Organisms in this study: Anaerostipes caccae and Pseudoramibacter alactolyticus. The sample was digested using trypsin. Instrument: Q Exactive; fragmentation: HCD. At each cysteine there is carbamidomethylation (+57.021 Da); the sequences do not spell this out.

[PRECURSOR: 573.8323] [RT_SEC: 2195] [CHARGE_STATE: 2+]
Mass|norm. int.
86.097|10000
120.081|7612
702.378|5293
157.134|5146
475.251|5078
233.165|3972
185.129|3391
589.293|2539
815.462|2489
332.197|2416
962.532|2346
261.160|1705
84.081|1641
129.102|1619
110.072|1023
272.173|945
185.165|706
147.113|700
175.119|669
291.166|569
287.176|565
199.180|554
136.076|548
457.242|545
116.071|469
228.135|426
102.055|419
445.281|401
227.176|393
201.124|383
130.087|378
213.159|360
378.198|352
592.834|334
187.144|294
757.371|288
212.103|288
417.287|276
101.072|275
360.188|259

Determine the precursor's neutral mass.
1145.650 Da, from (m/z − 1.00728) × 2.

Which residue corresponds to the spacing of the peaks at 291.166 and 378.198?
Subtraction gives 87.032, which matches the residue mass of serine (S) (87.032).

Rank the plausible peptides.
{"ALFIINPSSGK": 0.99}

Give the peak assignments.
{"84.081": "imm. K-NH3", "86.097": "imm. L/I", "120.081": "imm. F", "129.102": "y1-H2O", "130.087": "y1-NH3", "147.113": "y1", "157.134": "a2", "185.129": "b2", "199.180": "internal II-CO", "212.103": "internal NP", "227.176": "internal II", "228.135": "internal IN", "233.165": "internal LF-CO", "261.160": "internal LF", "291.166": "y3", "332.197": "b3", "360.188": "y4-H2O", "378.198": "y4", "417.287": "a4", "445.281": "b4", "457.242": "y5-H2O", "475.251": "y5", "589.293": "y6", "702.378": "y7", "815.462": "y8", "962.532": "y9"}